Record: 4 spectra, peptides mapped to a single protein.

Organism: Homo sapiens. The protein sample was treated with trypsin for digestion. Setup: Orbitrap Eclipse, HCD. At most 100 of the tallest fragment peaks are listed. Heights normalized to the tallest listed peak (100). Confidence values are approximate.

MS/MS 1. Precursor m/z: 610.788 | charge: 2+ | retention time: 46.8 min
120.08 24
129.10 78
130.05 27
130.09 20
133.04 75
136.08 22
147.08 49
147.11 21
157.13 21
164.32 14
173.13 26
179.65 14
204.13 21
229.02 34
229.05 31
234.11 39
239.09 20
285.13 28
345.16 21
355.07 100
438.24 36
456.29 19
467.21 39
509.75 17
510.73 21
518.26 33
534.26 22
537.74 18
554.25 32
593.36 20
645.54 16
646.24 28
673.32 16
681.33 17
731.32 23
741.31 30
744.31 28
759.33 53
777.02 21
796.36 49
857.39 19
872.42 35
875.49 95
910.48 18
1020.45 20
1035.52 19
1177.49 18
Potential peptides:
  LSSHDFSGWGK - 99%
Ion assignments: y1 147.11, y2 204.13, y5 534.26, y6 681.33, y7 796.36, y8++ 467.21, y9 1020.45, y9++ 510.73, y10++ 554.25, b10++ 537.74, y1-H2O 129.10, y1-NH3 130.09, a2 173.13, immonium F 120.08

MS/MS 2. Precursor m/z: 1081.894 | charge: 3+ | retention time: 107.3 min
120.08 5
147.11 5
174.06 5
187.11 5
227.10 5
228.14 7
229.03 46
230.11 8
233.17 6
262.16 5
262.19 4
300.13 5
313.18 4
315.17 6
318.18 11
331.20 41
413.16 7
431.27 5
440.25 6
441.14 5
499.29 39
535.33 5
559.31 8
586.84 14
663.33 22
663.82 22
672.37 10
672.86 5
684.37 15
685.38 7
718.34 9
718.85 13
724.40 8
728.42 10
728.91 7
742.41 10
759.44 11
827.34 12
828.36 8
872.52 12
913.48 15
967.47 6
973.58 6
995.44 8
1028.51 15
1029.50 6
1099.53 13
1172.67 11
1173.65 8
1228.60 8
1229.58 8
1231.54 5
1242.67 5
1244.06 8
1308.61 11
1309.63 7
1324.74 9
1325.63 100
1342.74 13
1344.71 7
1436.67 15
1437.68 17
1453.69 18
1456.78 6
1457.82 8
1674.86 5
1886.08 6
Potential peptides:
  LFGLGASLLTQASTLMSVQPEADTQGQPAPSK - 99%
Ion assignments: y1 147.11, y3 331.20, y5 499.29, y7 684.37, y9 913.48, y10 1028.51, y11 1099.53, y12 1228.60, y13 1325.63, y13++ 663.33, y14 1453.69, b3 318.18, b4 431.27, b8 759.44, b9 872.52, b10 973.58, b12 1172.67, y3-H2O 313.18, y13-NH3 1308.61, y14-NH3 1436.67, y14-H2O++ 718.34, b13-NH3 1242.67, b14-H2O 1342.74, b15-NH3 1456.78, b17-NH3 1674.86, a2 233.17, int SV 187.11, int PE 227.10, int VQ 228.14, int TQ 230.11, int SVQ 315.17, immonium F 120.08, y14-H2O++ iso1 718.85, y14-NH3 iso1 1437.68

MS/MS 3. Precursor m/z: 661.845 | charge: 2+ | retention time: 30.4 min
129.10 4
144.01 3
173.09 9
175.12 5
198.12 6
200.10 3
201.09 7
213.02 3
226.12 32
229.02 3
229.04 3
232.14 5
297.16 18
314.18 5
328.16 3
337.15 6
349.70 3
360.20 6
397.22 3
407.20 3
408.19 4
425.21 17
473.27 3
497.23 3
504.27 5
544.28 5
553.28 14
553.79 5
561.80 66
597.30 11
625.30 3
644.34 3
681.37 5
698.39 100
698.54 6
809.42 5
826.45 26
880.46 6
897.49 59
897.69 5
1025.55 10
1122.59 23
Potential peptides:
  AEPQAQPQLQGR - 99%
Ion assignments: y1 175.12, y2 232.14, y3 360.20, y6 698.39, y6++ 349.70, y7 826.45, y8 897.49, y9 1025.55, y10 1122.59, y10++ 561.80, b2 201.09, b6 625.30, y6-NH3 681.37, y7-NH3 809.42, y8-NH3 880.46, y10-NH3++ 553.28, b4-H2O 408.19, a2 173.09, a6 597.30, int PQ-CO 198.12, int QA 200.10, int PQ 226.12, int PQA 297.16, int QAQ 328.16, int PQAQ 425.21

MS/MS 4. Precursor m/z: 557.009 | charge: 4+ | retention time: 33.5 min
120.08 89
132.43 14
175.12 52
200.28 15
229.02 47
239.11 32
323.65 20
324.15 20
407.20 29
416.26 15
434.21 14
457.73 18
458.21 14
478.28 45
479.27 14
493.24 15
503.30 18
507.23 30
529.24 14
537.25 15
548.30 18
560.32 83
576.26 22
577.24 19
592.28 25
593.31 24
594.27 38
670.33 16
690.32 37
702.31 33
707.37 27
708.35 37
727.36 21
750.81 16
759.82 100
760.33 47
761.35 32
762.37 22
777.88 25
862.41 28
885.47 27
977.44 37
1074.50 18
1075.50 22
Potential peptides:
  RREQQDTAESSDDFGSQLR - 99%
Ion assignments: y1 175.12, y3 416.26, y4 503.30, y5 560.32, y6 707.37, y18+++ 690.32, b6++ 407.20, b7++ 457.73, b8++ 493.24, b12++ 702.31, b13++ 759.82, b10-H2O++ 592.28, b13-H2O++ 750.81, immonium F 120.08

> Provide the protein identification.
Protein bassoon (BSN, Q9UPA5).